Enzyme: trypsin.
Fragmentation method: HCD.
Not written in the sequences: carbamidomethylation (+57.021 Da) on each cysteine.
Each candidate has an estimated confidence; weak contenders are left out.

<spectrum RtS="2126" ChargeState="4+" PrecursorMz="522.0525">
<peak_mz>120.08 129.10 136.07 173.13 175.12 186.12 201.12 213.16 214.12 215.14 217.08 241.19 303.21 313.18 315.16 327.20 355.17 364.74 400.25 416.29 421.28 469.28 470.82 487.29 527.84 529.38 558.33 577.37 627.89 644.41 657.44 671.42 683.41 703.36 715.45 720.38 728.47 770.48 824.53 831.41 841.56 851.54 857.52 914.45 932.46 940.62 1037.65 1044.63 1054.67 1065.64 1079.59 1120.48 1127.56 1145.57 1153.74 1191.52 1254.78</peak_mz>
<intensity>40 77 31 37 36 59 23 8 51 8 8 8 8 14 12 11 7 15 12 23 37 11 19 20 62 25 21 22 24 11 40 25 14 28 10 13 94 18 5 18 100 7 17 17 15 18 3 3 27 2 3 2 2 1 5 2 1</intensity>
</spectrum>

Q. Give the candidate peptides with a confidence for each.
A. KTGLSSEQTVNVLAQILKR (0.99)

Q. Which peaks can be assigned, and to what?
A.
841.56 → y7
728.47 → y6
527.84 → y9²⁺
186.12 → internal-VN-CO
214.12 → internal-VN
657.44 → y5
421.28 → y7²⁺
173.13 → internal-LS-CO
175.12 → y1
703.36 → b7
1054.67 → y9
529.38 → y4
627.89 → y11²⁺
416.29 → y3
201.12 → internal-LS
577.37 → y10²⁺
487.29 → b5
470.82 → y8²⁺
831.41 → b8
940.62 → y8
914.45 → b9-H2O
364.74 → y6²⁺
932.46 → b9
683.41 → y12-NH3²⁺
313.18 → internal-VNV
315.16 → internal-TVN
400.25 → b4
327.20 → internal-NVL
469.28 → b5-H2O
213.16 → internal-VL
303.21 → y2
217.08 → internal-SE
824.53 → y7-NH3
1153.74 → y10
1037.65 → y9-NH3
1127.56 → b11-H2O
1145.57 → b11
1254.78 → y11

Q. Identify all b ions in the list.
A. b4, b5, b7, b8, b9 and b11.

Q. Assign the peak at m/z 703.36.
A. The ion b7 accounts for m/z 703.36: the first 7 residues (KTGLSSE), charge 1+.

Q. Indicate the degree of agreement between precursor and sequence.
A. theoretical_mz=522.0561; error=-6.9 ppm.